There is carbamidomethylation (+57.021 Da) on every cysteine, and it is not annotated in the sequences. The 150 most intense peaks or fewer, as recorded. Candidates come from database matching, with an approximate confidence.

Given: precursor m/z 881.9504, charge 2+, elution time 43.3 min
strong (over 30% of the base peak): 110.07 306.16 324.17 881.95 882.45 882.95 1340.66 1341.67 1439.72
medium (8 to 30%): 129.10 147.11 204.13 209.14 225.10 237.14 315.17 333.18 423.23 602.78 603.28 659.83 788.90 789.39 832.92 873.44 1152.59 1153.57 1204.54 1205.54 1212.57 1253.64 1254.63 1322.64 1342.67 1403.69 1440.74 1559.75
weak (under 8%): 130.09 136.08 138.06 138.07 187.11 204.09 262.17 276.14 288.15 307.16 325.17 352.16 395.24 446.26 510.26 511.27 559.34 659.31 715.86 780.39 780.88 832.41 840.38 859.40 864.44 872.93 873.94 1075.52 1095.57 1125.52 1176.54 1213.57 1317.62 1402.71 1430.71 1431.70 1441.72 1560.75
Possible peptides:
#1 VSHVSTGGGASLELLEGK with a sodium ion in place of a proton (+21.982 Da); the site is not settled 90%
Measured neutral mass: 1761.886 Da
Interpreted peaks:
- 147.11: y1
- 204.13: y2
- 333.18: y3
- 446.26: y4
- 559.34: y5
- 1095.57: y11
- 1152.59: y12
- 1253.64: y13
- 1340.66: y14
- 1439.72: y15
- 788.90: y16²⁺
- 832.41: y17²⁺
- 187.11: b2
- 324.17: b3
- 423.23: b4
- 510.26: b5
- 1204.54: b13
- 602.78: b13²⁺
- 1317.62: b14
- 659.31: b14²⁺
- 1430.71: b15
- 715.86: b15²⁺
- 1559.75: b16
- 780.39: b16²⁺
- 129.10: y1-H2O
- 130.09: y1-NH3
- 315.17: y3-H2O
- 1322.64: y14-H2O
- 306.16: b3-H2O
- 395.24: a4
- 872.93: p-H2O²⁺
- 873.44: p-NH3²⁺
- 881.95: p²⁺
- 209.14: HV-CO internal
- 225.10: SH internal
- 237.14: HV internal
- 110.07: imm(H)
- 307.16: b3-H2O isotope
- 325.17: b3 isotope
- 603.28: b13²⁺ isotope
- 789.39: y16²⁺ isotope
- 873.94: p-NH3²⁺ isotope
- 882.45: p²⁺ isotope
- 882.95: p²⁺ 2nd isotope
- 1341.67: y14 isotope
- 1342.67: y14 2nd isotope
- 1431.70: b15 isotope
- 1560.75: b16 isotope

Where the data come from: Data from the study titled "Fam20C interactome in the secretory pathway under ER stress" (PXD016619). The sample analysed here came from Homo sapiens. Recorded for this sample: strain: HepG2; material: cells; genotype: FLAG-tagged Fam20C overexpression; extract: anti-FLAG immunoprecipitation, in-gel digest. The proteins underwent trypsin digestion. Recorded with HCD fragmentation (instrument: Q Exactive).